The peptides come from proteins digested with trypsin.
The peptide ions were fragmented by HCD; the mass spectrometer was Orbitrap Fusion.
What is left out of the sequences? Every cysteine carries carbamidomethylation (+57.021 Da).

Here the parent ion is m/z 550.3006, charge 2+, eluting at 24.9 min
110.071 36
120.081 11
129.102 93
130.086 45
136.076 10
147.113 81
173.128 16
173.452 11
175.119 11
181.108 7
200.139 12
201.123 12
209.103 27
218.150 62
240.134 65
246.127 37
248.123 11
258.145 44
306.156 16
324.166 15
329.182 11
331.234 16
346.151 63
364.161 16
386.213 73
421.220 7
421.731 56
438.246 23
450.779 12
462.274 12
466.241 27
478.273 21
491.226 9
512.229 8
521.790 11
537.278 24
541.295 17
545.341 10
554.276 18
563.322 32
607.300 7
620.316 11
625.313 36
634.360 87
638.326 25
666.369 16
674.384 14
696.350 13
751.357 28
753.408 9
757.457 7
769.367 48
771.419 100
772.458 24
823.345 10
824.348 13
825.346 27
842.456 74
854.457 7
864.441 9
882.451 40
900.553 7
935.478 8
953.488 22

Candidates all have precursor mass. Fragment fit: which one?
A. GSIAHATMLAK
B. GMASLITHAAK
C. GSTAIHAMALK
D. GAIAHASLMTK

Pick A, GSIAHATMLAK. The b and y ions that match come to 20 for A, 5 for B, 8 for C and 3 for D.

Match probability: 0.99
Peak assignments: 147.11 is y1, 218.15 is y2, 331.23 is y3, 462.27 is y4, 563.32 is y5, 634.36 is y6, 771.42 is y7, 386.21 is y7 2+, 842.46 is y8, 421.73 is y8 2+, 478.27 is y9 2+, 521.79 is y10 2+, 258.15 is b3, 329.18 is b4, 466.24 is b5, 537.28 is b6, 638.33 is b7, 769.37 is b8, 882.45 is b9, 953.49 is b10, 129.10 is y1-H2O, 130.09 is y1-NH3, 200.14 is y2-H2O, 201.12 is y2-NH3, 753.41 is y7-H2O, 240.13 is b3-H2O, 620.32 is b7-H2O, 751.36 is b8-H2O, 864.44 is b9-H2O, 935.48 is b10-H2O, 438.25 is a5, 854.46 is a9, 541.30 is precursor-H2O 2+, 181.11 is int. AH-CO, 209.10 is int. AH, 110.07 is immonium H